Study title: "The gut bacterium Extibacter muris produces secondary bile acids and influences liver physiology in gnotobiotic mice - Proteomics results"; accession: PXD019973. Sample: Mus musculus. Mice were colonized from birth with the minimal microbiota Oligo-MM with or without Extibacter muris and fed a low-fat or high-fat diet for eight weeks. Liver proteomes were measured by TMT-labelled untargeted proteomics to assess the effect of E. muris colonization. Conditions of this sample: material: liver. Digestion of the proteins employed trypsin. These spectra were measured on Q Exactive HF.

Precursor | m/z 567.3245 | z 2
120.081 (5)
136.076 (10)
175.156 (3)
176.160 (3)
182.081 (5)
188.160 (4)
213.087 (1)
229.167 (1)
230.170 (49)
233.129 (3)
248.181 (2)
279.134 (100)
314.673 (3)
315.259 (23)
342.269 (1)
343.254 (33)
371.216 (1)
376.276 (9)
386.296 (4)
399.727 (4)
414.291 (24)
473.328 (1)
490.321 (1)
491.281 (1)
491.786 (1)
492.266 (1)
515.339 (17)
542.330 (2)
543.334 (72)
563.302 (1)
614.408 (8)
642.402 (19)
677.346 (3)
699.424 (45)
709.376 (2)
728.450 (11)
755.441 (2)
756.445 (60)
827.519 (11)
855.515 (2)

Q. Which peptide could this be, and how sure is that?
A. (tmt)-IAEVGGVPY
Est. probability: 0.99

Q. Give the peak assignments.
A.
279.134  y2
543.334  b3
756.445  b6
230.170  whole tag
699.424  b5
343.254  b1
414.291  b2
315.259  a1
642.402  b4
515.339  a3
827.519  a7
728.450  a6
136.076  imm. Y
614.408  a4
182.081  y1
386.296  a2
855.515  b7